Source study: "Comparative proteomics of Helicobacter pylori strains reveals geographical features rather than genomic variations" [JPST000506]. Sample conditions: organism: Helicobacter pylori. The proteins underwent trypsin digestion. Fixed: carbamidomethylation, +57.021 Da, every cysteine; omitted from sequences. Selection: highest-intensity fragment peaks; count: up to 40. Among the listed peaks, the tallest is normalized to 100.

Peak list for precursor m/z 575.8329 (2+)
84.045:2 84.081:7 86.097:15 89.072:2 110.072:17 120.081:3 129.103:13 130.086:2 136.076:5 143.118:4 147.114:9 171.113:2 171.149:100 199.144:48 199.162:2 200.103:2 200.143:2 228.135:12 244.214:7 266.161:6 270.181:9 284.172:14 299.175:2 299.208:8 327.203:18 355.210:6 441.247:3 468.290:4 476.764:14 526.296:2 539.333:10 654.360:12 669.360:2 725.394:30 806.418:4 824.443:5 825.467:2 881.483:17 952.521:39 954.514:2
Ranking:
* VVPKDKEAHK, 99%
PTMs: none | Chemical formula: C51H87N15O15 | Theoretical neutral mass: 1149.6506 Da | Explained intensity: 61% | Backbone bonds with an ion: 5 of 9 | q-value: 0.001 | Protein match: Putative inner membrane protein (BCM300_00189, A0A238GTH9) | Observed mass: 1149.651 Da
Fragment assignments:
m/z 147.114: y1 +K
m/z 284.172: y2 +H
m/z 355.210: y3 +A
m/z 952.521: y8
m/z 476.764: y8^2+
m/z 526.296: y9^2+ +V
m/z 199.144: b2 +VV
m/z 129.103: y1-H2O
m/z 130.086: y1-NH3
m/z 266.161: y2-H2O
m/z 171.149: a2
m/z 669.360: int. PKDKEA
m/z 84.045: imm. E-H2O
m/z 84.081: imm. K-NH3
m/z 110.072: imm. H